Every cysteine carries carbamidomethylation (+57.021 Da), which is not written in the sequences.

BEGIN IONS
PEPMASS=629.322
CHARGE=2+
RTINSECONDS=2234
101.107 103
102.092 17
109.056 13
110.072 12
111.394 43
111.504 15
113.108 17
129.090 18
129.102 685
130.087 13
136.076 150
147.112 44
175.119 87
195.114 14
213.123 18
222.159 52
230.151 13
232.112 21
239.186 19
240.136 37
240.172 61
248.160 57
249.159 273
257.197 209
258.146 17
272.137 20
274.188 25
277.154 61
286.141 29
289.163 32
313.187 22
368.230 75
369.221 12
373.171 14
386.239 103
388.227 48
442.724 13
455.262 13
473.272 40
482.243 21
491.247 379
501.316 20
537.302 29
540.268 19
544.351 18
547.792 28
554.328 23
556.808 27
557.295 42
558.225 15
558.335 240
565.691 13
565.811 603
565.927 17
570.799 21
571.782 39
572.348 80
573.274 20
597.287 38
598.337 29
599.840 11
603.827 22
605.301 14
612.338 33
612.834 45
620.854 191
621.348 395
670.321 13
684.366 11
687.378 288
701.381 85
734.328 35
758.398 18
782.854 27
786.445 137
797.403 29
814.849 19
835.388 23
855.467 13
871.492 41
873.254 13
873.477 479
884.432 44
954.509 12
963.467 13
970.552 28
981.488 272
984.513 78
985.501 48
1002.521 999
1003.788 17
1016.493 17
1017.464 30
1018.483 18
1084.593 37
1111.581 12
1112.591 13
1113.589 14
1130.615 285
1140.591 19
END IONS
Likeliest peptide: YLPSKEYETK
Estimated confidence: 99%
Modifications: none
Molecular formula: C58H88N12O19
Theoretical neutral mass: 1256.6289 Da
Cleavages seen: 7 of 9
Precursor neutral mass: 1256.629 Da
Order taken from the database: K5-E6, Y7-E8
Ions assigned: 147.112: y1; 248.160: y2; 540.268: y4; 797.403: y6; 884.432: y7; 442.724: y7++; 981.488: y8; 491.247: y8++; 547.792: y9++; 277.154: b2; 129.102: y1-H2O; 130.087: y1-NH3; 230.151: y2-H2O; 963.467: y8-H2O; 482.243: y8-H2O++; 249.159: a2; 101.107: Imm-K; 136.076: Imm-Y
Likely interfering peptide: KKESVEGLVNR (2+), giving 175.119: y1; 257.197: b2; 289.163: y2; 386.239: b3; 388.227: y3; 473.272: b4; 501.316: y4; 558.335: y5; 687.378: y6; 701.381: b6; 786.445: y7; 871.492: b8; 873.477: y8; 970.552: b9; 1002.521: y9; 1084.593: b10; 1130.615: y10

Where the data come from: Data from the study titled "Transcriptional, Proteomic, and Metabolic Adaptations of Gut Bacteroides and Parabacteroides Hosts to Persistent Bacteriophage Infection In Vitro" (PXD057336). Cleaved with trypsin. Spectra were recorded on Orbitrap Exploris 480 using HCD fragmentation.